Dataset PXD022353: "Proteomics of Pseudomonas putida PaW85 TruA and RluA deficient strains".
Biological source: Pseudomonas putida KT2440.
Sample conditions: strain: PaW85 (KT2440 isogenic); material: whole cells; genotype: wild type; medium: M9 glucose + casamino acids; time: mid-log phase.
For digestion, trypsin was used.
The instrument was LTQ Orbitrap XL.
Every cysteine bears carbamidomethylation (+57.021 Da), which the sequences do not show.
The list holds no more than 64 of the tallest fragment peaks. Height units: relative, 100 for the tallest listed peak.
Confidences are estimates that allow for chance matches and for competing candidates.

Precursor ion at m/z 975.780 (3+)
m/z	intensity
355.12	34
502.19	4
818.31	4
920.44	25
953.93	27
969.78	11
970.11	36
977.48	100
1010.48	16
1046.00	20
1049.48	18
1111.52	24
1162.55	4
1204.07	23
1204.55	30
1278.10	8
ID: QGADFGQMAIANSASENALEGGEMGWRK 90%
Mods: none
Formula: C122H189N37O43S2
Monoisotopic mass: 2924.3181 Da
Share of listed intensity explained: 72%
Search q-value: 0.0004
Species: Pseudomonas putida
Observed mass: 2924.318 Da
Order not fixed by the main ion series: Q1-F5, G6-Q7, A11-N12, S13-A18, G21-K28
Labelled peaks:
920.44,y8
1049.48,y9
1162.55,y10
953.93,y18(2+)
1010.48,y19(2+)
1046.00,y20(2+)
1111.52,y21(2+)
1204.07,y23(2+)
1204.55,b12
355.12,b4-NH3
502.19,b5-NH3
818.31,b8-NH3
969.78,precursor-H2O(3+)
970.11,precursor-NH3(3+)